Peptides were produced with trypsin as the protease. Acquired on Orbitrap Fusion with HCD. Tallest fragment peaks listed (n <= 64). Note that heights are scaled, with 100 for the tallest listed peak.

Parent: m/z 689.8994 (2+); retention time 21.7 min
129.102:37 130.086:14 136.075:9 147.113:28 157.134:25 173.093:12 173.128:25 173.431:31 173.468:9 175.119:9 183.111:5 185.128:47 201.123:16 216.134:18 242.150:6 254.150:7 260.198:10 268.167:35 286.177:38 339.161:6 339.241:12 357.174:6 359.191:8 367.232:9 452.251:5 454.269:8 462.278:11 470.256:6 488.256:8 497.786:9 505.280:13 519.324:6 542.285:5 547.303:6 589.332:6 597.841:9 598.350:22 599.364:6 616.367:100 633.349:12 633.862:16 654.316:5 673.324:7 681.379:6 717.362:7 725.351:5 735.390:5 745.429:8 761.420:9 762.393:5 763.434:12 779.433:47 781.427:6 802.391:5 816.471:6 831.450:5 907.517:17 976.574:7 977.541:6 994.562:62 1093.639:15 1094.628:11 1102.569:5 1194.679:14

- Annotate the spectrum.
  616.367 -> y(6)+, 994.562 -> y(9)+, 185.128 -> b(2)+, 779.433 -> y(7)+, 286.177 -> b(3)+, 129.102 -> y(1)-H2O+, 268.167 -> b(3)-H2O+, 147.113 -> y(1)+, 157.134 -> a(2)+, 173.128 -> int. TV-CO, 598.350 -> y(6)-H2O+, 216.134 -> int. SK, 907.517 -> y(8)+, 201.123 -> int. TV, 1093.639 -> y(10)+, 130.086 -> y(1)-NH3+, 1194.679 -> y(11)+, 763.434 -> b(7)+, 173.093 -> int. AT, 633.349 -> y(12)++, 260.198 -> y(2)+, 497.786 -> y(9)++, 367.232 -> b(4)-H2O+, 597.841 -> y(11)++, 136.075 -> immonium Y, 761.420 -> y(7)-H2O+, 745.429 -> b(7)-H2O+, 359.191 -> int. ATVS, 454.269 -> y(8)++, 977.541 -> y(9)-NH3+, 589.332 -> y(11)-NH3++, 681.379 -> parent-NH3++, 519.324 -> y(5)+, 1102.569 -> b(11)-NH3+, 762.393 -> y(7)-NH3+

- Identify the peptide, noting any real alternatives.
  IATVSKYPGTTIK
Confidence: 99%

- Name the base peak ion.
  The identity of the m/z 616.367 peak is y(6)+: the last 6 residues (PGTTIK), charge 1+.